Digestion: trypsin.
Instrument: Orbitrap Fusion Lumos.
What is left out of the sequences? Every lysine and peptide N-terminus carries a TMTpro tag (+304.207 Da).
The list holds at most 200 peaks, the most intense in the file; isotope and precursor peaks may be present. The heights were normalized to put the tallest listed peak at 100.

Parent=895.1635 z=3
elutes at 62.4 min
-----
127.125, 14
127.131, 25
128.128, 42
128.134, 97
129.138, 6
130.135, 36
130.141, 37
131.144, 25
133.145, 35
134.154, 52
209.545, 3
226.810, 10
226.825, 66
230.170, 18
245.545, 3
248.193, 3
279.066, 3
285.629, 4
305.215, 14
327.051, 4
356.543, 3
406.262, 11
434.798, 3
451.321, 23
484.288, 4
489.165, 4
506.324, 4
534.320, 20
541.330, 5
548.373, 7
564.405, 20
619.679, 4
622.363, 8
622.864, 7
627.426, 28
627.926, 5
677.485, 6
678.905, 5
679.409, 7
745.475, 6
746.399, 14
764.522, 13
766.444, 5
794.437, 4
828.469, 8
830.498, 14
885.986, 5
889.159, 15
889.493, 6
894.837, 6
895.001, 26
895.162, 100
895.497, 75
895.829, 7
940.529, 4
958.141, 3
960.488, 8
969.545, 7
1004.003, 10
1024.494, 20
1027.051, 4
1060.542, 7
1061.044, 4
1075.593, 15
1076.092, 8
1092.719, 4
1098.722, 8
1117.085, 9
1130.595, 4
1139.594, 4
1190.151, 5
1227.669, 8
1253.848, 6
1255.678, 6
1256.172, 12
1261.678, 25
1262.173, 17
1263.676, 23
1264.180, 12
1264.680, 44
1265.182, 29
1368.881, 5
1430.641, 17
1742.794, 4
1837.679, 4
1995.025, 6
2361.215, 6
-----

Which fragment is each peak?
mz,ion
451.32,y1
564.41,y2
677.49,y3
764.52,y4
1253.85,y6
627.43,y6(2+)
1368.88,y7
830.50,y9(2+)
969.55,y11(2+)
1027.05,y12(2+)
1075.59,y13(2+)
406.26,b1
534.32,b2
746.40,b4
1024.49,b6
1430.64,b9
960.49,b11(2+)
1004.00,b12(2+)
1060.54,b13(2+)
1117.09,b14(2+)
1130.60,y14-H2O(2+)
506.32,a2
889.16,precursor-H2O(3+)
895.16,precursor(3+)
305.22,tag ion
127.13,reporter ion
127.13,reporter ion
128.13,reporter ion
128.13,reporter ion
129.14,reporter ion
130.14,reporter ion
130.14,reporter ion
131.14,reporter ion
133.15,reporter ion
134.15,reporter ion
627.93,y6(2+)+i
889.49,precursor-H2O(3+)+i
895.50,precursor(3+)+i
895.83,precursor(3+)+2i
1061.04,b13(2+)+i
1076.09,y13(2+)+i

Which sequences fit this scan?
* TQPDYDYQDGKSILK 99%

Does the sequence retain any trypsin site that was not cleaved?
Yes, 1; the enzyme did not cut after K11.

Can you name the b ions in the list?
b1, b2, b4, b6, b9, b11, b12, b13 and b14.

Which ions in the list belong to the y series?
y1, y2, y3, y4, y6, y7, y9, y11, y12 and y13.